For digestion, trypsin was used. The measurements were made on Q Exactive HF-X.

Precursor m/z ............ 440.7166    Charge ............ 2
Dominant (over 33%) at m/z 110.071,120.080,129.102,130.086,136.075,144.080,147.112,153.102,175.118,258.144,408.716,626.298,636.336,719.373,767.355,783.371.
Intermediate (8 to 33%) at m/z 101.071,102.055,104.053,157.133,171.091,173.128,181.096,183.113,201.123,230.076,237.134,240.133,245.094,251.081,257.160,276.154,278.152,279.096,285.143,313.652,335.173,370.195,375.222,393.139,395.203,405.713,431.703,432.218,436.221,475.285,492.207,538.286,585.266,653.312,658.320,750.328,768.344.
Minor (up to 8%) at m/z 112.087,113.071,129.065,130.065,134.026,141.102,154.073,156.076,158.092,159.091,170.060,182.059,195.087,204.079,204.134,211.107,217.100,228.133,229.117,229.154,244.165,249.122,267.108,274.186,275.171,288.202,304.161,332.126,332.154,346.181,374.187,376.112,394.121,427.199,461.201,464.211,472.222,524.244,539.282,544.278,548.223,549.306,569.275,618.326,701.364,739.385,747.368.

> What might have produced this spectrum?
PM[Oxidation]SLTGMK (prob. 99%)

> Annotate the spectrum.
147.112 (y1); 278.152 (y2); 335.173 (y3); 436.221 (y4); 549.306 (y5); 636.336 (y6); 783.371 (y7); 245.094 (b2); 332.126 (b3); 129.102 (y1-H2O); 130.086 (y1-NH3); 618.326 (y6-H2O); 719.373 (y7-CH4SO); 181.096 (b2-CH4SO); 427.199 (b4-H2O); 539.282 (b6-CH4SO); 585.266 (b6-H2O); 217.100 (a2); 408.716 (prec-CH4SO++); 104.053 (imm M)

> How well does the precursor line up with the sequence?
Calculation gives m/z 440.7170, hence an error of -0.9 ppm.

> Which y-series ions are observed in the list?
y1, y2, y3, y4, y5, y6 and y7.